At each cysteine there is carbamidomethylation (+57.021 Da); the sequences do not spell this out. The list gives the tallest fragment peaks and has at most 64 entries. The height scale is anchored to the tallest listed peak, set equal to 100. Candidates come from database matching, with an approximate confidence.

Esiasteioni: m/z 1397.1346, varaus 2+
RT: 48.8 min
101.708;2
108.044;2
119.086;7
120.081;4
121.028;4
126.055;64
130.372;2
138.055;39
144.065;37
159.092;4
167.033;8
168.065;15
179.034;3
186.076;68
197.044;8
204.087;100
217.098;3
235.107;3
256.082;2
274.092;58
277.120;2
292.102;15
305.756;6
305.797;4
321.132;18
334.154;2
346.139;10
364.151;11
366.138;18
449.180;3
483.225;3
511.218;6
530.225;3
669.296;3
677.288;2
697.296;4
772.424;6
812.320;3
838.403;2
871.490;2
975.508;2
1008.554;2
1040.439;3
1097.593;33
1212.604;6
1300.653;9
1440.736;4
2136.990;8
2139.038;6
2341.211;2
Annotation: y8 772.424, y9 +V 871.490, y11 +PE 1097.593, y12 +D 1212.604, y14 +DL 1440.736, b2 +FS 235.107, b3 +E 364.151, b4 +F 511.218, b5 +W 697.296, b6 +D 812.320, b8 +LD 1040.439, b2-H2O 217.098, b3-H2O 346.139, a4 483.225, oxonium HexNAc fragment 138.055, oxonium HexNAc fragment 144.065, oxonium HexNAc-2H2O 168.065, oxonium HexNAc-H2O 186.076, oxonium HexNAc 204.087, oxonium NeuAc-H2O 274.092, oxonium NeuAc 292.102, oxonium HexHexNAc 366.138, Y0 2136.990, int(EF) 277.120, int(FW) 334.154, int(FWD) 449.180, int(WDLD) 530.225, imm(F) 120.081, imm(W) 159.092
Putative IDs:
1) FSEFWDLDPEVRPTSAVAA, carrying O-linked sugar of composition HexNAc1Hex1NeuAc1 (+656.228 Da) at an undetermined site | 0.90

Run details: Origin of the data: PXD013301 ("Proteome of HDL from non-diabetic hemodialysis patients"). Species sampled: Homo sapiens. Recorded for this sample: material: HDL from plasma; clinical group: healthy control (potential kidney donor). Peptides were produced with trypsin as the protease. The spectra were recorded on Q Exactive.